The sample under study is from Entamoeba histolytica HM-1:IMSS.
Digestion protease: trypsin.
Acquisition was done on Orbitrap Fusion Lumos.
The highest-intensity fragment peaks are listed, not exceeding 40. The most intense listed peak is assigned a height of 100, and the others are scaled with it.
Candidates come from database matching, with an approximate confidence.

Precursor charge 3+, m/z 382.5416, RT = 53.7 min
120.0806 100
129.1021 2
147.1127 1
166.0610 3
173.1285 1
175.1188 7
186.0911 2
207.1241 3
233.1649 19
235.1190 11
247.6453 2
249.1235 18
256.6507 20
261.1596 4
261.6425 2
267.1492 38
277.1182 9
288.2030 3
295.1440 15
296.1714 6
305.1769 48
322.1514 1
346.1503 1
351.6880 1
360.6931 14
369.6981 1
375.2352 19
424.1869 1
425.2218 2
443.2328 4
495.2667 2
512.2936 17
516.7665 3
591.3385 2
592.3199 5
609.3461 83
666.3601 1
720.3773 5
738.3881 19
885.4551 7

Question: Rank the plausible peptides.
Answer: IFFEPHSIR
Assignment confidence: very strong, 99%

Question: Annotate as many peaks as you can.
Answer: 120.0806 imm(F), 175.1188 y1, 207.1241 int PH-CO, 233.1649 a2, 235.1190 int PH, 247.6453 y4-H2O++, 249.1235 int FE-CO, 256.6507 y4++, 261.1596 b2, 267.1492 int FF-CO, 277.1182 int FE, 288.2030 y2, 295.1440 int FF, 296.1714 y5-H2O++, 305.1769 y5++, 322.1514 int PHS, 360.6931 y6-H2O++, 369.6981 y6++, 375.2352 y3, 424.1869 int FFE, 443.2328 y7++, 495.2667 y4-NH3, 512.2936 y4, 516.7665 y8++, 591.3385 y5-H2O, 592.3199 y5-NH3, 609.3461 y5, 720.3773 y6-H2O, 738.3881 y6, 885.4551 y7

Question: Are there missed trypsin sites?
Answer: None.

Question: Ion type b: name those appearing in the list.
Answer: b2.

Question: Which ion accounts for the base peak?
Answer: At m/z 120.0806 the ion is imm(F), which denotes the immonium ion of phenylalanine.

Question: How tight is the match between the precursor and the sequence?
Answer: The mass error is 0.0 ppm, as the calculated m/z is 382.5416.